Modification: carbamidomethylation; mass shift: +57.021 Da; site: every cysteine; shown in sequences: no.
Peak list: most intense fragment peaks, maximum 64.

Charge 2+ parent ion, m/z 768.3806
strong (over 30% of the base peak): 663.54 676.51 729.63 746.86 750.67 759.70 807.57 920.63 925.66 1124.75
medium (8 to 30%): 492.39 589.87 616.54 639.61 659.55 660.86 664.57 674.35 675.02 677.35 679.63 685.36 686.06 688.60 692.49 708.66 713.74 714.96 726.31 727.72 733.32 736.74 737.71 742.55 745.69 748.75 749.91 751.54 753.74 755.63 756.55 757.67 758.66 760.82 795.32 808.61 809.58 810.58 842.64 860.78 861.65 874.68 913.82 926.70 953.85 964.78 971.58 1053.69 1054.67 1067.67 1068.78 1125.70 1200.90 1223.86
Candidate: AIGAVGFIMGNDADGK (prob. 90%)
Mods: none
Formula: C66H106N18O22S
Theoretical neutral mass: 1534.7450 Da
Precursor mass error: +1.1 ppm
Explained intensity: 36%
Bonds covered: 7 of 15
Precursor neutral mass: 1534.747 Da
Residues whose order the peaks leave open: I2-A4, G10-K16
Peak identities: 616.54: b7; 676.51: y7; 677.35: y7+i; 729.63: b8; 733.32: y15^2; 759.70: p-H2O^2; 807.57: y8; 808.61: y8+i; 842.64: b9-H2O; 920.63: y9; 1067.67: y10; 1068.78: y10+i; 1124.75: y11; 1125.70: y11+i; 1223.86: y12

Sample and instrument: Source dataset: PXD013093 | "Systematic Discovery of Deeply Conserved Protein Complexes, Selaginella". organism=Selaginella moellendorffii. Native extract in Tris/NaCl/NP40 buffer; SEC or triple-column ion exchange (PolyWax, PolyWax, PolyCAT) HPLC fractionation; SP3 or ultrafiltration buffer exchange, reduction/alkylation, trypsin digest, C18 desalting; 75 min data-dependent LC-MS/MS on Orbitrap Fusion/Lumos. Proteins were proteolysed with trypsin. Acquisition was done on Orbitrap Fusion Lumos. Expect fragment mass errors of up to 0.5 m/z.